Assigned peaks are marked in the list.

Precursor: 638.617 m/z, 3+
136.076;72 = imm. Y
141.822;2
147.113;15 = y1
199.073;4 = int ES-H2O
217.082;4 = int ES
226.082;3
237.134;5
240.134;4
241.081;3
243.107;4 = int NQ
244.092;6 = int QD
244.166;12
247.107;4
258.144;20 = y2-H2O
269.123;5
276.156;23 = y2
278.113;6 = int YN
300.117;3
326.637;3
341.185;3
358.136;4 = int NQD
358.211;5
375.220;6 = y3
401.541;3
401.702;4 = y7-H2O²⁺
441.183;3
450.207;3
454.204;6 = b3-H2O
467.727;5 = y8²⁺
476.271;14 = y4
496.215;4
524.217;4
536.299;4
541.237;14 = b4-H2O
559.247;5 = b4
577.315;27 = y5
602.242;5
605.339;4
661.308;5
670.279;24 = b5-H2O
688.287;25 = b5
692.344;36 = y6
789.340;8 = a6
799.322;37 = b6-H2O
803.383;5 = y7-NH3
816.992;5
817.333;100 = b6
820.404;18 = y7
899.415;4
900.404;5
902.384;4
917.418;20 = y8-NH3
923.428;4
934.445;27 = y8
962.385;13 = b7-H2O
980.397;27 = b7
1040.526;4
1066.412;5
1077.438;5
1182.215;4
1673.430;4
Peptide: [+57.0215]-ERESEEYNQDTTVEK
P(correct): 0.65
Runners-up: ERE[+57.0215]SEEYNQDTTVEK, probability 0.10; something else, probability 0.25
Measured neutral mass: 1912.829 Da

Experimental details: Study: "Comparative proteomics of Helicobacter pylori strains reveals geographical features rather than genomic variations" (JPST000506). Experimental condition: organism: Helicobacter pylori. The enzyme used for digestion was trypsin.